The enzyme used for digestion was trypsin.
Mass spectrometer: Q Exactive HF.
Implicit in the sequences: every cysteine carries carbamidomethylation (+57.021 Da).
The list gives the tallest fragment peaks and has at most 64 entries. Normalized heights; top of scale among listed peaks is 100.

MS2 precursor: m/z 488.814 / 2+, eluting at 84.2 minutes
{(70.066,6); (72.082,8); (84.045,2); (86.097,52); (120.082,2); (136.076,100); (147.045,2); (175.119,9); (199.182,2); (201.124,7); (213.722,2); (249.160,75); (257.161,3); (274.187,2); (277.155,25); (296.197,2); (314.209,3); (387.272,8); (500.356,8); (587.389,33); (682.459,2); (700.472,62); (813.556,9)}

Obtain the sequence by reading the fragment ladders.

With a charge of 2+, the precursor at m/z 488.814 amounts to 975.613 Da as a neutral molecule.

Starting from water plus a proton (19.018), the y series reads from the C-terminus:
y1 175.119: +156.101 = R
y2 274.187: +99.068 = V
y3 387.272: +113.085 = L/I
y4 500.356: +113.084 = L/I
y5 587.389: +87.033 = S
y6 700.472: +113.083 = L/I
y7 813.556: +113.084 = L/I
Between the last y ion and the whole peptide (MH+): 163.06 = Y

Matched peptide: YLLSLIVR. Calculated mass: 975.612 Da. The mass differences alone cannot distinguish L from I.

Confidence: 99%
Ion assignments: 72.08: Imm-V; 86.10: Imm-L/I; 136.08: Imm-Y; 175.12: y1; 201.12: internal-LS; 249.16: a2; 257.16: y2-NH3; 274.19: y2; 277.16: b2; 296.20: internal-LLS-H2O; 314.21: internal-LLS; 387.27: y3; 500.36: y4; 587.39: y5; 682.46: y6-H2O; 700.47: y6; 813.56: y7